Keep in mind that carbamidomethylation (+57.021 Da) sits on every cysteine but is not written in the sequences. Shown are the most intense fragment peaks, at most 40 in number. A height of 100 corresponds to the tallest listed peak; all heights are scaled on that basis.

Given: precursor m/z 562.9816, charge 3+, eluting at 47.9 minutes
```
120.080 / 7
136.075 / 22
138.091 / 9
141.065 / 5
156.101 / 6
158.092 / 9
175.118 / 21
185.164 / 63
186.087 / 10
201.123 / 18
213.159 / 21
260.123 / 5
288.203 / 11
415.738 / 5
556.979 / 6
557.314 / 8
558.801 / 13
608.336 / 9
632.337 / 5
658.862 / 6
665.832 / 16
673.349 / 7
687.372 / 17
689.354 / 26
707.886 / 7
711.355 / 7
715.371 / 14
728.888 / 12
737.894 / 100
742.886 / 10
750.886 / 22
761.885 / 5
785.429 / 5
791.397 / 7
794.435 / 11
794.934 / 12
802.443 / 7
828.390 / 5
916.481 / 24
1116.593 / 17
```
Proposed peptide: VLTGTVK[Lactyl]NIGNTELR [speculative, 35%]
Precursor neutral mass: 1685.923 Da
Peak assignments:
158.092: y1-NH3
175.118: y1
185.164: a2
201.123: internal TV
213.159: b2
260.123: internal TGT
288.203: y2
556.979: p-H2O 3+
557.314: p-H2O 3+ iso1
558.801: y9 2+
608.336: y10 2+
632.337: y5
658.862: y11 2+
687.372: y12 2+
689.354: y6
728.888: y13-H2O 2+
737.894: y13 2+
794.435: y14 2+
794.934: y14 2+ iso1
802.443: y7
916.481: y8
1116.593: y9

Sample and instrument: Material from Nitrososphaera viennensis EN76 was analysed. Membranes from ultracentrifugation, DDM extraction, BN-PAGE; AMO band cut and cross-linked in-gel with DSSO, trypsin digestion; nano-LC (UltiMate 3000 RSLC) on Q Exactive HF-X, with or without FAIMS at CV -40/-55/-70 V. The sample: strain: EN76; material: membrane protein complex (ammonia monooxygenase band); treatment: DSSO cross-linking; medium: freshwater medium with ammonium chloride and pyruvate, continuous culture; extract: DDM membrane extract, BN-PAGE band 7. The protease here was trypsin. How were the ions fragmented? By HCD.